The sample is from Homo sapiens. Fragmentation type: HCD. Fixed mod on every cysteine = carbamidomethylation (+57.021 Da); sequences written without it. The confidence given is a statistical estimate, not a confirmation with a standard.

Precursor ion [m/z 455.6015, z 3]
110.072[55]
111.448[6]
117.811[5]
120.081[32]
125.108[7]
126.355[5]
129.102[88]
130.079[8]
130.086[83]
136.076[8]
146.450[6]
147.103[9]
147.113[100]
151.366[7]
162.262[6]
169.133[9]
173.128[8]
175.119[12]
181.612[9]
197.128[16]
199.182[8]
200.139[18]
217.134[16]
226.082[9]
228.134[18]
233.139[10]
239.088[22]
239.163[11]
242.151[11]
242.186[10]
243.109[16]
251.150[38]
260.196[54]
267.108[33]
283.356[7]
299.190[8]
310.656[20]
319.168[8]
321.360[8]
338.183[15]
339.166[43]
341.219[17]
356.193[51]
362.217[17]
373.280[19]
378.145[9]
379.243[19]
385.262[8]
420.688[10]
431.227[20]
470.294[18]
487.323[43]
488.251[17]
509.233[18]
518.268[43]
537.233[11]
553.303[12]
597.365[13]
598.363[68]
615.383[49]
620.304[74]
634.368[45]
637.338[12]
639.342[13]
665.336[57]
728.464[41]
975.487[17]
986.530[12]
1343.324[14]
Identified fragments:
mz,ion
147.113,y1
260.196,y2
373.280,y3
487.323,y4
615.383,y5
728.464,y6
242.186,b2
379.243,b3
319.168,b5 2+
553.303,b9 2+
129.102,y1-H2O
130.086,y1-NH3
470.294,y4-NH3
362.217,b3-NH3
181.612,b3-NH3 2+
620.304,b5-NH3
310.656,b5-NH3 2+
431.227,b7-NH3 2+
975.487,b8-NH3
488.251,b8-NH3 2+
200.139,int. NL-CO
228.134,int. NL
242.151,int. IQ
243.109,int. QN
251.150,int. LH
267.108,int. HE
341.219,int. NLI
356.193,int. IQN
509.233,int. LHEE
110.072,H immonium
Sequence: KLHEEIQNLIK
Match confidence: near certain, 99%
Monoisotopic mass: 1363.7823 Da
Backbone bonds with an ion: 8 of 10
Protein's organism: Homo sapiens
Precursor neutral mass: 1363.783 Da
Order taken from the database: K1-L2